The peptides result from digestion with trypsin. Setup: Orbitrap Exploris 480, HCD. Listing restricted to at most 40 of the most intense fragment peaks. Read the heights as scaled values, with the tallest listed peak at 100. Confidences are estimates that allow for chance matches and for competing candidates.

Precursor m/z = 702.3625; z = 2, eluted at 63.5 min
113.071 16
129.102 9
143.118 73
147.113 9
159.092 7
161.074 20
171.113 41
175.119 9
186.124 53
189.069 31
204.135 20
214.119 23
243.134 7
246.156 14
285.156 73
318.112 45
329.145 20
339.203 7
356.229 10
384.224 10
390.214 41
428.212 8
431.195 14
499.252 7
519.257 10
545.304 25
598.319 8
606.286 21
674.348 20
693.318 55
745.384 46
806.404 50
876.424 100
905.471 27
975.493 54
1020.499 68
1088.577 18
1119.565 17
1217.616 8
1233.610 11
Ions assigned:
  129.102 y1-H2O
  143.118 a2
  147.113 y1
  159.092 imm(W)
  171.113 b2
  186.124 y2-H2O
  204.135 y2
  214.119 int NV
  285.156 b3
  329.145 int NVD
  356.229 a4
  384.224 b4
  390.214 y3
  428.212 int NVDV
  499.252 b5
  519.257 y4
  598.319 b6
  606.286 y5
  693.318 y6
  806.404 y7
  905.471 y8
  1020.499 y9
  1119.565 y10
  1233.610 y11
Suggested sequence: GINVDVISSEWGK (99%)
Modified residues: none; Elemental formula: C62H98N16O21; Error: +0.9 ppm; Explained intensity: 61%; Backbone bonds with an ion: 11 of 12; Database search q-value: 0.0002; Observed mass: 1402.710 Da
Probably mixed in: GMELVMAEGLEAR/2 at m/z 703.34, with y1 175.119, b2 189.069, y2 246.156, b3 318.112, b4 431.195, y5 545.304, y6 674.348, y7 745.384, y8 876.424, y9 975.493, y10 1088.577, y11 1217.616